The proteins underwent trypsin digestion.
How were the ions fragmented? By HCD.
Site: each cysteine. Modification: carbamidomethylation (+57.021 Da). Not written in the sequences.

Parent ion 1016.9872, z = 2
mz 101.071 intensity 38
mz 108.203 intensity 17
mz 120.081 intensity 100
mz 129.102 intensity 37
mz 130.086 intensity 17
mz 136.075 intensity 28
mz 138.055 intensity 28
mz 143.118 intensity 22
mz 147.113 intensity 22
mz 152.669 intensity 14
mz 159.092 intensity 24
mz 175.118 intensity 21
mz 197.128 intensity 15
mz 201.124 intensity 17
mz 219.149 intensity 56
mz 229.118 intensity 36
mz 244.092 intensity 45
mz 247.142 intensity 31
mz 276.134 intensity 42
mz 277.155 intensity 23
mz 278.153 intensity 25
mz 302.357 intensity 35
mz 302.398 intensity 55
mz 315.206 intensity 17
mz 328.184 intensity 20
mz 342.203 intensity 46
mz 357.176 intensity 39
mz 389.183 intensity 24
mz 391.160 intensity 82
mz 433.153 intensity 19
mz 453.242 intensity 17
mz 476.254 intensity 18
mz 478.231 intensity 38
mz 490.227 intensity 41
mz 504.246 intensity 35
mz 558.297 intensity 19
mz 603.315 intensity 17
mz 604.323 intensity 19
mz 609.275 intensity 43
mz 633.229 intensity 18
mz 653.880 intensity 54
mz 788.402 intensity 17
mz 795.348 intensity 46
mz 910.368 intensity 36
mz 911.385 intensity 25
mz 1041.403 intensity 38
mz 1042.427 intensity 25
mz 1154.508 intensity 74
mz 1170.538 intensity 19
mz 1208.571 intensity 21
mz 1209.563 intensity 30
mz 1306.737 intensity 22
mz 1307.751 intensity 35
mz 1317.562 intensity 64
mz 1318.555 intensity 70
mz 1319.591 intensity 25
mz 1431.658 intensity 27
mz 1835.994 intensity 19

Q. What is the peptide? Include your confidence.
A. VFQDLLYLMDWMAEMK
Estimated confidence: 99%
Also possible: none found

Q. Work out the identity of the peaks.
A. {"101.071": "Q immonium", "120.081": "F immonium", "129.102": "y1-H2O", "130.086": "y1-NH3", "136.075": "Y immonium", "147.113": "y1", "159.092": "W immonium", "219.149": "a2", "247.142": "b2", "278.153": "y2", "342.203": "int. DLL", "357.176": "int. QDL", "389.183": "y3-H2O", "391.160": "int. FQD", "433.153": "int. MDW", "478.231": "y4", "490.227": "b4", "504.246": "int. FQDL", "603.315": "b5", "609.275": "y5", "795.348": "y6", "910.368": "y7", "911.385": "y7 M+1", "1041.403": "y8", "1154.508": "y9", "1317.562": "y10", "1318.555": "y10 M+1"}

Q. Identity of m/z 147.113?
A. What appears at m/z 147.113 is y1, namely the last residue (K), charge 1+.